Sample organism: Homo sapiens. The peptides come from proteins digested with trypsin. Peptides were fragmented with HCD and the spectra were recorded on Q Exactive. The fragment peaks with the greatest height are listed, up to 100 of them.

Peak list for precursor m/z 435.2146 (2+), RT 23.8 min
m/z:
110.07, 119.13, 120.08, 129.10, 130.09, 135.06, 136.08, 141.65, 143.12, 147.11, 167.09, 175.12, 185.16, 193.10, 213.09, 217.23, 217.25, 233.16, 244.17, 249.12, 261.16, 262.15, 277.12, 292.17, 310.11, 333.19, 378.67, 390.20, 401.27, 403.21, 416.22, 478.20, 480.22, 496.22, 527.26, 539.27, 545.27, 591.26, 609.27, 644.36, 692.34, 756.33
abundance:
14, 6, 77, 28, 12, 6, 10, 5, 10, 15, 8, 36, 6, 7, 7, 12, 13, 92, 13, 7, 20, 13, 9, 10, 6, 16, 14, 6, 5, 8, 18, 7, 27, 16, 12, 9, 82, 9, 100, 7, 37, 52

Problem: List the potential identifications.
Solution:
1) LFEM[Oxidation]ASR, 99%

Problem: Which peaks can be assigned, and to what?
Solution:
| m/z | ion |
|---|---|
| 120.08 | immonium F |
| 175.12 | y1 |
| 233.16 | a2 |
| 249.12 | int FE-CO |
| 261.16 | b2 |
| 262.15 | y2 |
| 277.12 | int FE |
| 333.19 | y3 |
| 378.67 | y6++ |
| 390.20 | b3 |
| 403.21 | precursor-CH4SO++ |
| 416.22 | y4-CH4SO |
| 480.22 | y4 |
| 545.27 | y5-CH4SO |
| 591.26 | y5-H2O |
| 609.27 | y5 |
| 692.34 | y6-CH4SO |
| 756.33 | y6 |

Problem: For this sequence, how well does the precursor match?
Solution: The theoretical value, m/z 435.2129, yields a relative error of +3.9 ppm.